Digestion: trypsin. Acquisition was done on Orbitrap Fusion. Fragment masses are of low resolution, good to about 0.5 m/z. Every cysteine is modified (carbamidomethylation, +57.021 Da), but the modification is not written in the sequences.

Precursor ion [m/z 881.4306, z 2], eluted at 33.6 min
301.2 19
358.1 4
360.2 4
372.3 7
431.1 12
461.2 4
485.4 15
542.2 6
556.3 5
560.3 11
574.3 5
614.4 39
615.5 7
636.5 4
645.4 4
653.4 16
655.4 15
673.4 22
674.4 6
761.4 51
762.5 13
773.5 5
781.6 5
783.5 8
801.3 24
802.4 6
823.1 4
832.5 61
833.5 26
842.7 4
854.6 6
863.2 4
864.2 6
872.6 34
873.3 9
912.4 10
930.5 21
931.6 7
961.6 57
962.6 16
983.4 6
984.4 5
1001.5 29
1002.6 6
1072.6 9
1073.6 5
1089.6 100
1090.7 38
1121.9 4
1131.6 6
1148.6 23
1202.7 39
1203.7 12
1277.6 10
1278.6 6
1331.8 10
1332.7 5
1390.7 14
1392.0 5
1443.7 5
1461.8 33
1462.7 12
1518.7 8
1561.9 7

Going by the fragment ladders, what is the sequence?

Precursor: m/z 881.4306; charge: 2+; neutral mass: 1760.847 Da.

Reading from the C-terminal end, the y series starts at water plus a proton (19.018):
y? 301.2: +282.2 = residues left unassigned
y? 372.3: +71.1 = A
y? 485.4: +113.1 = L/I
y? 614.4: +129.0 = E
y? 761.4: +147.0 = F
y? 832.5: +71.1 = A
y? 961.6: +129.1 = E
y? 1089.6: +128.0 = K/Q
y? 1202.7: +113.1 = L/I
y? 1331.8: +129.1 = E
y? 1561.9: +230.1 = possibly D + D, or E + T, or M + V
Between the last y ion and the whole peptide (MH+): 200.0 = possibly A + E, or L/I + S, or T + V

Stepping through the b ions from the N-terminus, beginning from a proton (1.007):
b? 431.1: +430.1 = residues left unassigned
b? 560.3: +129.2 = E
b? 673.4: +113.1 = L/I
b? 801.3: +127.9 = K/Q
b? 930.5: +129.2 = E
b? 1001.5: +71.0 = A
b? 1148.6: +147.1 = F
b? 1277.6: +129.0 = E
b? 1390.7: +113.1 = L/I
b? 1461.8: +71.1 = A
b? 1518.7: +56.9 = G
What is left from the last b ion to MH+ less water: 225.1 = possibly K/Q + P

Combined: <gap 200.0><gap 230.1>EL(K/Q)EAFELAG<gap 225.1>. These steps give only the mass of each gap. L is written for L/I.

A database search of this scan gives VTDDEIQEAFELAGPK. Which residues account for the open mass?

VT weighs 200.116, for the gap of 200.0.
DD weighs 230.054, for the gap of 230.1.
PK weighs 225.148, for the gap of 225.1.
Calculated mass 1760.847 Da; observed 1760.847 Da.

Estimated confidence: 99%
Peaks accounted for: {"301.2": "y3", "372.3": "y4", "431.1": "b4", "485.4": "y5", "542.2": "b5-18", "560.3": "b5", "614.4": "y6", "615.5": "y6 iso1", "645.4": "a6", "655.4": "b6-18", "673.4": "b6", "674.4": "b6 iso1", "761.4": "y7", "762.5": "y7 iso1", "773.5": "a7", "781.6": "y14^2", "783.5": "b7-18", "801.3": "b7", "802.4": "b7 iso1", "823.1": "y15-18^2", "832.5": "y8", "833.5": "y8 iso1", "872.6": "parent-18^2", "912.4": "b8-18", "930.5": "b8", "931.6": "b8 iso1", "961.6": "y9", "962.6": "y9 iso1", "983.4": "b9-18", "1001.5": "b9", "1002.6": "b9 iso1", "1072.6": "y10-17", "1073.6": "y10-17 iso1", "1089.6": "y10", "1090.7": "y10 iso1", "1131.6": "b10-17", "1148.6": "b10", "1202.7": "y11", "1203.7": "y11 iso1", "1277.6": "b11", "1278.6": "b11 iso1", "1331.8": "y12", "1332.7": "y12 iso1", "1390.7": "b12", "1443.7": "b13-18", "1461.8": "b13", "1462.7": "b13 iso1", "1518.7": "b14", "1561.9": "y14"}